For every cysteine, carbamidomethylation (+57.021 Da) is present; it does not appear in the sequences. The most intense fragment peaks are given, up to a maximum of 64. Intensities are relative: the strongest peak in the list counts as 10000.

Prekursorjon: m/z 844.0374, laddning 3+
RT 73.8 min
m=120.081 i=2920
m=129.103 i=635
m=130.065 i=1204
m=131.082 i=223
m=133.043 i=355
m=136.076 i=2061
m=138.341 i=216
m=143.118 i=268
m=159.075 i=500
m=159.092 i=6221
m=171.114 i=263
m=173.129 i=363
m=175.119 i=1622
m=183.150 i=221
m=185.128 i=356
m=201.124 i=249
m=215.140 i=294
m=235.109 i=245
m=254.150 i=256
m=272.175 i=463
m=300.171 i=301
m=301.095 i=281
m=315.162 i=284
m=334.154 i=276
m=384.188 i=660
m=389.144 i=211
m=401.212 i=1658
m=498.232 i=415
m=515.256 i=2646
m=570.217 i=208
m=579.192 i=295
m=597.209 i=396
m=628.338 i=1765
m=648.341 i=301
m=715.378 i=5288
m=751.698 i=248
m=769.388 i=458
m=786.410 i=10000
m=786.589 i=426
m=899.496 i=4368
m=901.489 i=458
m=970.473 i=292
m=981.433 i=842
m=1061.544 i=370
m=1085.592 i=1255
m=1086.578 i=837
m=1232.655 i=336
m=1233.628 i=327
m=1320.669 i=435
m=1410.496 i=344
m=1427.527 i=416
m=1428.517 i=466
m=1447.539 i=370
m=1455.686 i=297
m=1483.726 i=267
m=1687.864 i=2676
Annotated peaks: 175.119 = y1 +R | 401.212 = y3 +PE | 515.256 = y4 +N | 628.338 = y5 +L | 715.378 = y6 +S | 786.410 = y7 +A | 899.496 = y8 +L | 1085.592 = y9 +W | 1232.655 = y10 +F | 159.075 = b2 +GT | 597.209 = b5 +CN[+0.9840]Y | 384.188 = y3-NH3 | 498.232 = y4-NH3 | 769.388 = y7-NH3 | 301.095 = b3-H2O | 579.192 = b5-H2O | 1427.527 = b12-H2O | 1428.517 = b12-NH3 | 131.082 = a2 | 173.129 = internal-SL-CO | 185.128 = internal-LA | 201.124 = internal-SL | 235.109 = internal-SF | 272.175 = internal-WL-CO | 300.171 = internal-WL | 334.154 = internal-FW | 120.081 = immonium F | 133.043 = immonium C(cam) | 136.076 = immonium Y | 159.092 = immonium W
First choice: GTCN[+0.9840]YYSNSYSFWLASLNPER
Conf.: 35%
Next best: GTCNYYSN[+0.9840]SYSFWLASLNPER, 5%
Too few site-determining ions to place the modification firmly.
Neutral mass: 2529.090 Da

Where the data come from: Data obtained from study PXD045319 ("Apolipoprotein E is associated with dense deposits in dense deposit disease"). Taxonomy: Homo sapiens. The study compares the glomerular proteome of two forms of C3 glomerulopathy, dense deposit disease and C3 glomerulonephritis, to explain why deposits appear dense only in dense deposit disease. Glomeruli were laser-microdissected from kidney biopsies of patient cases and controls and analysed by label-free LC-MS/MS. Experimental condition: material: laser-microdissected glomeruli (FFPE kidney biopsy). Digested with trypsin.